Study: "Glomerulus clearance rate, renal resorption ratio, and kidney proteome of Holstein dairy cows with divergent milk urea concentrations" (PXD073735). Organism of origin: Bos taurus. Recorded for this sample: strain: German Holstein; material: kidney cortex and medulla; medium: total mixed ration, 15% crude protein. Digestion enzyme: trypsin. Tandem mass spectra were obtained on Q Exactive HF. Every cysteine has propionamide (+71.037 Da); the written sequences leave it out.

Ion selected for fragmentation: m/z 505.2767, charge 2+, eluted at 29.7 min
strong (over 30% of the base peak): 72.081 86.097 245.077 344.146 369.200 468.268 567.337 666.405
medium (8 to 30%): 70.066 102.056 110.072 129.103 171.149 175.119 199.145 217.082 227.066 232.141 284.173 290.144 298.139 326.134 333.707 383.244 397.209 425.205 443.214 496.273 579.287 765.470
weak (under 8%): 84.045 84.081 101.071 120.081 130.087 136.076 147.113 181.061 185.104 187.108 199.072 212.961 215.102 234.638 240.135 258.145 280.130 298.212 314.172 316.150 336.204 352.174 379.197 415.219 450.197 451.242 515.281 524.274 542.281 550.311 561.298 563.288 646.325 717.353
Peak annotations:
- 175.119: y1 +R
- 232.141: y2 +G
- 369.200: y3 +H
- 468.268: y4 +V
- 234.638: y4++
- 567.337: y5 +V
- 284.173: y5++
- 666.405: y6 +V
- 333.707: y6++
- 765.470: y7 +V
- 383.244: y7++
- 245.077: b2 +ED
- 344.146: b3 +V
- 443.214: b4 +V
- 542.281: b5 +V
- 352.174: y3-NH3
- 451.242: y4-NH3
- 550.311: y5-NH3
- 227.066: b2-H2O
- 326.134: b3-H2O
- 425.205: b4-H2O
- 524.274: b5-H2O
- 102.056: a1
- 217.082: a2
- 316.150: a3
- 415.219: a4
- 496.273: precursor-H2O++
- 171.149: int(VV-CO)
- 187.108: int(DV-CO)
- 199.145: int(VV)
- 215.102: int(DV)
- 298.212: int(VVV)
- 314.172: int(DVV)
- 336.204: int(VVH)
- 72.081: immonium V
- 84.045: immonium E-H2O
- 110.072: immonium H
Call: EDVVVVHGR
ID confidence: very strong
Also possible: n/a
Modifications: none; Formula: C43H72N14O14; Explained intensity: 80%; Cleavages seen: 7 of 8; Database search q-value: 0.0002; Species: Bos taurus